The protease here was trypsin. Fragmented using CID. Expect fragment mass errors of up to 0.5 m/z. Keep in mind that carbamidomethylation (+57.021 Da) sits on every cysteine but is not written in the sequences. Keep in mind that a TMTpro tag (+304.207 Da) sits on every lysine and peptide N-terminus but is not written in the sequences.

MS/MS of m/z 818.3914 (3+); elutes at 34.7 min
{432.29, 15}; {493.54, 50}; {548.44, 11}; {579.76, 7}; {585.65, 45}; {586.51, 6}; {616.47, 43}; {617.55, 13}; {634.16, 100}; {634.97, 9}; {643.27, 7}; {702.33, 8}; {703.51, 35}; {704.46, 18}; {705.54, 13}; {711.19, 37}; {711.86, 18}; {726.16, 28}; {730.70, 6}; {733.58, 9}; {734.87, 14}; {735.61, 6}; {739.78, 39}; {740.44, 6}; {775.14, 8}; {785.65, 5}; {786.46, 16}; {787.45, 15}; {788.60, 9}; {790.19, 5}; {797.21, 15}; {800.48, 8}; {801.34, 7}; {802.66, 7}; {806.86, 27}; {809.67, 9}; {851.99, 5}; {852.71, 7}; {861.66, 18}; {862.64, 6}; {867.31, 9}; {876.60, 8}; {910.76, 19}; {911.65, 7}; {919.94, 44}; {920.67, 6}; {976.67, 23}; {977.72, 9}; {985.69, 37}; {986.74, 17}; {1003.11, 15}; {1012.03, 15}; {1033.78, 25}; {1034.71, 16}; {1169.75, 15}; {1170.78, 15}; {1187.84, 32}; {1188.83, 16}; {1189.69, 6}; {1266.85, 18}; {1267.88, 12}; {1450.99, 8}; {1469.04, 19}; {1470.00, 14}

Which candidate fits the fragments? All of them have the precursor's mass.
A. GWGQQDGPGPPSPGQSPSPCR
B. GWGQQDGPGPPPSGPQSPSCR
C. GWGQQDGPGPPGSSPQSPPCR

A

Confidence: confident
Fragment annotation: y3 = 432.29, y9^2 = 493.54, b2 = 548.44, y11^2 = 585.65, y5 = 616.47, y5 isotope = 617.55, y12^2 = 634.16, b10^2 = 643.27, y6 = 703.51, y6 isotope = 704.46, y14^2 = 711.19, b12-H2O^2 = 726.16, y15-H2O^2 = 730.70, b4 = 733.58, y15^2 = 739.78, y16^2 = 797.21, b5 = 861.66, b5 isotope = 862.64, b15-H2O^2 = 867.31, b16-H2O^2 = 910.76, b16^2 = 919.94, b6 = 976.67, b6 isotope = 977.72, y9 = 985.69, y9 isotope = 986.74, b7 = 1033.78, b7 isotope = 1034.71, y11 = 1169.75, b9 = 1187.84, b9 isotope = 1188.83, y12 or b10-H2O = 1266.85, b12 = 1469.04, b12 isotope = 1470.00